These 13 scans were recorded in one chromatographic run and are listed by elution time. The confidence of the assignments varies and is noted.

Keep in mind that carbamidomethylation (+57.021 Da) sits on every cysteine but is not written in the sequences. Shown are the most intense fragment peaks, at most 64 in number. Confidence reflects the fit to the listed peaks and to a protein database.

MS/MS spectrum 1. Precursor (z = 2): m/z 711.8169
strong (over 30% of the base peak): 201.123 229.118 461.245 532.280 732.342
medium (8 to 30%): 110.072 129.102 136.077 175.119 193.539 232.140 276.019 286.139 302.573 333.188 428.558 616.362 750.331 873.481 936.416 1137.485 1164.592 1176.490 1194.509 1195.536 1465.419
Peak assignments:
175.119: y1
201.123: a2
229.118: b2
232.140: y2
286.139: b3
333.188: y3
461.245: y5
532.280: y6
732.342: y7-H2O
936.416: y9
1137.485: y11
1176.490: y12-H2O
1194.509: y12
Interpretation: DLGSNGEW(+31.99)AGATGR - fairly confident, 85%; something else - doubtful, 15%

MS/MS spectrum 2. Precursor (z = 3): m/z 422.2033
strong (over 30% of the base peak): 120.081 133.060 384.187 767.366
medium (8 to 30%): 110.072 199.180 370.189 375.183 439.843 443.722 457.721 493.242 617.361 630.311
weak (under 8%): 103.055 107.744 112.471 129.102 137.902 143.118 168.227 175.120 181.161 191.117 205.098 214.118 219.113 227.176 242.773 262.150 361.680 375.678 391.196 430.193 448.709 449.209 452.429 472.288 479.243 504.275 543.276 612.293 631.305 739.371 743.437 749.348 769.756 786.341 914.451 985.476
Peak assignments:
110.072: H immonium
120.081: F immonium
133.060: y2
191.117: int FA-CO
205.098: int FG
219.113: int FA
375.183: b7-H2O^2+
375.678: b7-NH3^2+
384.187: b7^2+
430.193: b4
449.209: b8-NH3^2+
457.721: b8^2+
493.242: b9^2+
543.276: b5
612.293: b6-H2O
630.311: b6
739.371: a7
767.366: b7
985.476: b9
Interpretation: KGDEISHFAFGG - confident, 99%

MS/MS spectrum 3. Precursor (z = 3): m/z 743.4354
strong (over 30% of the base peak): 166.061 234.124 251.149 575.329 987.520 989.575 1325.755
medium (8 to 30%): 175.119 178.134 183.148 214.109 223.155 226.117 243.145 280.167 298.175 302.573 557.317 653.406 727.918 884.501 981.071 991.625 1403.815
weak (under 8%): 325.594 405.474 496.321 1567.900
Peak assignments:
175.119: y1
223.155: a2
243.145: int NK
251.149: b2
280.167: int PLS-H2O
298.175: int PLS
557.317: y4-H2O
575.329: y4
884.501: y15^2+
981.071: y17-NH3^2+
987.520: y8
989.575: y17^2+
1325.755: y11
1567.900: y13
Interpretation: IHPLSINKPLKPLSDW(+15.99)VVR - tentative, 40%; something else - tentative, 60%

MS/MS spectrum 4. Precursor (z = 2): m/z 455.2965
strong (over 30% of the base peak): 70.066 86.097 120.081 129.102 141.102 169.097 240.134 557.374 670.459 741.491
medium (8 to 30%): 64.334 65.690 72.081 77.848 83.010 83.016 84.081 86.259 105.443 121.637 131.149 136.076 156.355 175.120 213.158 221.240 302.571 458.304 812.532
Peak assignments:
70.066: P immonium
72.081: V immonium
86.097: L/I immonium
141.102: a2
169.097: b2
175.120: y1
213.158: int IV
240.134: b3
458.304: y4
557.374: y5
670.459: y6
741.491: y7
812.532: y8
Interpretation: PAAIVLLGR - confident, 99%

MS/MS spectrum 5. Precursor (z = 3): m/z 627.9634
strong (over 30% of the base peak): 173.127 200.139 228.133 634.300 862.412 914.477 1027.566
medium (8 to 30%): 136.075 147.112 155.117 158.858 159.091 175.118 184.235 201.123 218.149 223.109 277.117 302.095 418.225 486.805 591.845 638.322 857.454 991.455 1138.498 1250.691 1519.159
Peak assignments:
147.112: y1
173.127: a2
200.139: y2-H2O
201.123: b2
218.149: y2
302.095: int GED
418.225: y4
634.300: y6
862.412: y8
991.455: y9
Interpretation: SLGEDLQFEDISEAEAK with an M+1 precursor - fairly confident, 90%

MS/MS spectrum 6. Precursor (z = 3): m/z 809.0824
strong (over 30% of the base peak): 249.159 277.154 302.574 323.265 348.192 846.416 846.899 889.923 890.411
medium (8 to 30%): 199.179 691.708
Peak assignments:
249.159: a2
277.154: b2
348.192: b3
846.416: y16^2+
846.899: b16^2+
889.923: y17^2+
Interpretation: YLAIAISPGFEDGKDDVVEGTVK with an M+2 precursor - tentative, 60%; something else - tentative, 40%

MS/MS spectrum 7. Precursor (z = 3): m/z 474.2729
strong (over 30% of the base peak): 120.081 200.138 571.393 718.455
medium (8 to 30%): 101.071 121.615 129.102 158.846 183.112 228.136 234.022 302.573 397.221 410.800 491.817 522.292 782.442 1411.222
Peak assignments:
101.071: Q immonium
120.081: F immonium
129.102: y1-H2O
397.221: b4
522.292: y4
782.442: y6
Interpretation: KNPGLQFLDFLK with an M+1 precursor - fairly confident, 90%

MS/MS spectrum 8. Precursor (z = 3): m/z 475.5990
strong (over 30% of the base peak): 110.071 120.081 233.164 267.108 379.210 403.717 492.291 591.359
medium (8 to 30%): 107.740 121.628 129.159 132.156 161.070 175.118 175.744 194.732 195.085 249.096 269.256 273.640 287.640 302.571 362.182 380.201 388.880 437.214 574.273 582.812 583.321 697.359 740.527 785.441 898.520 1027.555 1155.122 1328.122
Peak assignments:
110.071: H immonium
120.081: F immonium
175.118: y1
195.085: int GH
233.164: a2
249.096: int HE-H2O
267.108: int HE
362.182: y3-NH3
379.210: y3
380.201: b3-H2O
388.880: y10^3+
437.214: int HELG
492.291: y4
582.812: y10^2+
591.359: y5
697.359: b6
785.441: y7
898.520: y8
1027.555: y9
Interpretation: FLHELGHVLGFR - confident, 99%

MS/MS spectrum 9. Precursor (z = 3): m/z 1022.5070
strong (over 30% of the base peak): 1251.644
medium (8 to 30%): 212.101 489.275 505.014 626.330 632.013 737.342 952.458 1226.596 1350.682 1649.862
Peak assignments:
212.101: b3-H2O
489.275: y5
626.330: y12^2+
1251.644: y12
Interpretation: AGTVWVNSYNMLSYQVPFGGFKESGIGR with an M+1 precursor - tentative, 50%; something else - tentative, 50%

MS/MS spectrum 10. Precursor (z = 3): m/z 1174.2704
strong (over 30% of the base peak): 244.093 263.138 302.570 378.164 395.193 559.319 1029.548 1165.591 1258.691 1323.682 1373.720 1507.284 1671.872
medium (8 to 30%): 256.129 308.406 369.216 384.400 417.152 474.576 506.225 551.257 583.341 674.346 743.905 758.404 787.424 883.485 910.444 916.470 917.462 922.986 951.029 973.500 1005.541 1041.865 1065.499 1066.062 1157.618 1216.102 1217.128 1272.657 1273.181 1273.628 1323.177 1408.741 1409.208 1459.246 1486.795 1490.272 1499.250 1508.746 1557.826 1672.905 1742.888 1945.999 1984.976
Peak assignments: none made
Interpretation: no reliable match

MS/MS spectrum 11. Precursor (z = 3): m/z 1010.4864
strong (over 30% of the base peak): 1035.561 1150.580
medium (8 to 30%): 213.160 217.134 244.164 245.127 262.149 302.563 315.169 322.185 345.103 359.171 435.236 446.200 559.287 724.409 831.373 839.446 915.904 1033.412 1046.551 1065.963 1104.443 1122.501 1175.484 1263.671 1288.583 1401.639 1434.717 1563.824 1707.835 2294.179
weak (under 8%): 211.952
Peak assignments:
435.236: y3
915.904: y16^2+
1033.412: y8
1065.963: y18^2+
1104.443: y9
1122.501: y19^2+
1175.484: y10
1288.583: y11
1401.639: y12
Interpretation: LLPFN(+0.98)SLIWNGENEIIAAGHDCEPYR - leaning, 80%; LLPFNSLIWNGENEIIAAGHDCEPYR with an M+1 precursor - doubtful, 5%
Deamidation and a 13C precursor both add about 1 Da.

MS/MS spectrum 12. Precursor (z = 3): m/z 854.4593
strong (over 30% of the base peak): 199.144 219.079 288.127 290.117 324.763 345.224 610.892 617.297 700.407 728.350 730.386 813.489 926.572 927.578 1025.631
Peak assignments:
700.407: y6
813.489: y7
926.572: y8
927.578: y8 M+1
Interpretation: SLTLDVNSFSNDIVEILLQIGNR with an M+1 precursor - tentative, 55%; something else - tentative, 45%

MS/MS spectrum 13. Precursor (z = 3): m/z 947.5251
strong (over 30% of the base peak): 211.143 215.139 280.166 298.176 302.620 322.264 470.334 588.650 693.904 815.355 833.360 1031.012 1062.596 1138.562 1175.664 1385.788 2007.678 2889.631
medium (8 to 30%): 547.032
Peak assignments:
211.143: int IP
280.166: int SIP-H2O
298.176: int SIP
470.334: y4
815.355: b7-H2O
833.360: b7
1138.562: b10-H2O
1175.664: y10
1385.788: y12
Interpretation: QDPYESIPLIPSLPISYQEVVPLLK with an M+2 precursor - tentative, 60%; something else - tentative, 40%

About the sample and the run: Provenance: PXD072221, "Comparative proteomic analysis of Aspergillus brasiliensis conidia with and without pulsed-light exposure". The material is from Aspergillus brasiliensis CBS 101740. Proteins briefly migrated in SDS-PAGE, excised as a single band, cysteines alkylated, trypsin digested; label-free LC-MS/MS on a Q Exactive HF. Protein digestion was performed with trypsin. Analysis was carried out on Q Exactive HF.